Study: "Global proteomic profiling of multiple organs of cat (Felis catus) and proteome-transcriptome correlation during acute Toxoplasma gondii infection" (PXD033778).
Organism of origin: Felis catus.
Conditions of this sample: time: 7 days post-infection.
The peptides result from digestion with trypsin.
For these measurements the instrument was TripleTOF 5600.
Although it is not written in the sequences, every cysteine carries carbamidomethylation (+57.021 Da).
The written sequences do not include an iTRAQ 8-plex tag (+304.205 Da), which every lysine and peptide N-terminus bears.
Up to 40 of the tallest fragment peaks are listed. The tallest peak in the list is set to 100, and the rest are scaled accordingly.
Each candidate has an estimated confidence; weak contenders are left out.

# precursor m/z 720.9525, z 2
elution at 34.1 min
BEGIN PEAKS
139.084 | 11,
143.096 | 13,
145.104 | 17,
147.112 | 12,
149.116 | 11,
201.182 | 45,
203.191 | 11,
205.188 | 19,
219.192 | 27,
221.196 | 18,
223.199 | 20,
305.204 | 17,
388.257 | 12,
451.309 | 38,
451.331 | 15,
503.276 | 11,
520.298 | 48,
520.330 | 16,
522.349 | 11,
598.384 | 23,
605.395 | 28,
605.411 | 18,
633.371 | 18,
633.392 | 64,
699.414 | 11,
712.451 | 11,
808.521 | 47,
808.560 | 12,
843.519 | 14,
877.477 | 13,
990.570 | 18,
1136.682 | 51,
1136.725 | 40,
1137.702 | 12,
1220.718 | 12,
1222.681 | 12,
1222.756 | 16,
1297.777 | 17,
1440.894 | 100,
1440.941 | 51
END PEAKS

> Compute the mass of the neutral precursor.
It is 1439.890 Da, since (m/z − 1.00728) × 2 gives that value.

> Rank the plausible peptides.
TNLPIFK
How sure: fairly confident, 90%
Not ruled out: -

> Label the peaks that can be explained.
451.309 y1 +K | 598.384 y2 +F | 808.521 y4 +PI | 520.298 b2 +TN | 633.392 b3 +L | 843.519 b5 +PI | 990.570 b6 +F | 503.276 b2-NH3 | 605.395 a3 | 712.451 precursor-NH3++ | 1440.894 precursor

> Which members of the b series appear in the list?
b2, b3, b5 and b6.

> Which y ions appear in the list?
y1, y2 and y4.

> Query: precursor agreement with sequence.
Calculated m/z 720.9554 implies an error of -4.0 ppm.

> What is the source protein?
PX domain-containing protein (SNX12, A0ABI7WV40), residues 148 to 154; the same sequence is also encoded elsewhere (other genes: 2).